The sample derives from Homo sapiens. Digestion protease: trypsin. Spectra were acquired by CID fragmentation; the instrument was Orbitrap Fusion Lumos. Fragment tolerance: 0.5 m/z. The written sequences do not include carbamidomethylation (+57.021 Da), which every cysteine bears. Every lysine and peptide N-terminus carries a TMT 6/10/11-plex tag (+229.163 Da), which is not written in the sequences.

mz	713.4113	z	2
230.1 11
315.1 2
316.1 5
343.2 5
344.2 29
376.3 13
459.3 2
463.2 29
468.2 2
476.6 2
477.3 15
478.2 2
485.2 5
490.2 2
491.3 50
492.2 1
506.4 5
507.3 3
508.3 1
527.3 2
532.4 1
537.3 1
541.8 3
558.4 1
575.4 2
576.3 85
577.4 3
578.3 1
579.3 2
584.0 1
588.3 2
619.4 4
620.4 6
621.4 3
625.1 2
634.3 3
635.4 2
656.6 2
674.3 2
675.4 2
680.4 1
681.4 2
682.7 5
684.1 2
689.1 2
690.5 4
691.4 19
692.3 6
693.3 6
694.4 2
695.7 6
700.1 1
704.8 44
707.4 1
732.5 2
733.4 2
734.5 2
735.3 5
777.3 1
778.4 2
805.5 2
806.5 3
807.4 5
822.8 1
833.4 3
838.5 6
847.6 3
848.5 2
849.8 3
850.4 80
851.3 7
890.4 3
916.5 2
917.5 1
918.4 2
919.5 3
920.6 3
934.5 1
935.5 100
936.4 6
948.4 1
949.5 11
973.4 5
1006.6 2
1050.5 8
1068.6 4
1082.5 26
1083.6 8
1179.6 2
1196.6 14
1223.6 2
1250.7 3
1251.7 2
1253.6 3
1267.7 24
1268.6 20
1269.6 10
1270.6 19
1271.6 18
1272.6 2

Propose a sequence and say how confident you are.
NFPFDVTK
P(correct): 0.99
Also possible: none

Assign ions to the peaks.
a1 316.1 | b1 344.2 | y1 376.3 | a2 463.2 | y2 477.3 | y2 13C 478.2 | b2 491.3 | b2 13C 492.2 | y7++ 541.8 | y3 576.3 | y3 13C 577.4 | y4-NH3 674.3 | y4 691.4 | y4 13C 692.3 | precursor-H2O++ 704.8 | b4 735.3 | b5-NH3 833.4 | y5 838.5 | b5 850.4 | b5 13C 851.3 | y6 935.5 | y6 13C 936.4 | b6 949.5 | b7 1050.5 | y7 1082.5 | y7 13C 1083.6